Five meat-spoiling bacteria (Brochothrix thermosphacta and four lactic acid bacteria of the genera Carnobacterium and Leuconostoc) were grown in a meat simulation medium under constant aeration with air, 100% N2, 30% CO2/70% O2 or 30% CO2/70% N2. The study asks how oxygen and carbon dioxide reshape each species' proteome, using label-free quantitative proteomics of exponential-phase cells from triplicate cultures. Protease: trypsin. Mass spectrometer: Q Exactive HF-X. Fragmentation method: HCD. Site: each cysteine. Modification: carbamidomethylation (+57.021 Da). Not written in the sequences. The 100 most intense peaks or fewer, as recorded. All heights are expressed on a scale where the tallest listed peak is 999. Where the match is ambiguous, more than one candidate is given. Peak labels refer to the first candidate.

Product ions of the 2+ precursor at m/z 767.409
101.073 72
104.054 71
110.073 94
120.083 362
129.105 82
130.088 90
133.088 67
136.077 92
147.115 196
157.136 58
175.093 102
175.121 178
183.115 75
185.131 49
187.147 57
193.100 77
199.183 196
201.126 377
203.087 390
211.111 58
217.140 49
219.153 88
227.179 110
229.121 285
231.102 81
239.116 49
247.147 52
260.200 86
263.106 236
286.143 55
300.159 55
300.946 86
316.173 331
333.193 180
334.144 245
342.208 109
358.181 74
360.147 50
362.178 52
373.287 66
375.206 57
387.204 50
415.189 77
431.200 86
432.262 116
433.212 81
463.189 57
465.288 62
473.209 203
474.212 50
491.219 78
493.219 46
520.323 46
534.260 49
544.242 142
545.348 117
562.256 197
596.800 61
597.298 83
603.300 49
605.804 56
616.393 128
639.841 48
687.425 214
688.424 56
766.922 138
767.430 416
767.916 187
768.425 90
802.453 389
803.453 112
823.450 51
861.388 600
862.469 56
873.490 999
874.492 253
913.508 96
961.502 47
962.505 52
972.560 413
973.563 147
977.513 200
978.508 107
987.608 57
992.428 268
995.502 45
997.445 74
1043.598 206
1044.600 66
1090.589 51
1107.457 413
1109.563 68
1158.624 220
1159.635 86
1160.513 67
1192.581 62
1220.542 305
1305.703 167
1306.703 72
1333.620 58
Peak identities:
y1 +R 175.121
y3 +SA 333.193
y4 +V 432.262
y5 +L 545.348
y7 +AA 687.425
y8 +D 802.453
y9 +A 873.490
y10 +V 972.560
y11 +A 1043.598
y12 +D 1158.624
y13 +F 1305.703
b2 +EV 229.121
b4 +FD 491.219
b5 +A 562.256
b2-H2O 211.111
b3-H2O 358.181
b4-H2O 473.209
b5-H2O 544.242
a2 201.126
a5 534.260
DAV internal 286.143
FDA internal 334.144
VFD internal 362.178
VFDA internal 433.212
F immonium 120.083
b4-H2O iso1 474.212
y7 iso1 688.424
y8 iso1 803.453
y9 iso1 874.492
y10 iso1 973.563
y11 iso1 1044.600
y12 iso1 1159.635
y13 iso1 1306.703
Possible identities:
  EVFDAVADAALVSAR, 99%
Mods: none; Molecular formula: C67H108N18O23; Cleavages seen: 11 of 14; Protein: Fatty acid-binding protein DegV (CKN69_04640, A0A7Z8D1B2); Organism: Carnobacterium divergens; Residues whose order the peaks leave open: E1-V2, S13-A14
Likely co-fragmented peptide: MAILDMPEEMAER, 2+, precursor 768.36. Ions: b2 203.087, b3 316.173, y3 375.206, y7 861.388, y8 992.428, y9 1107.457, y10 1220.542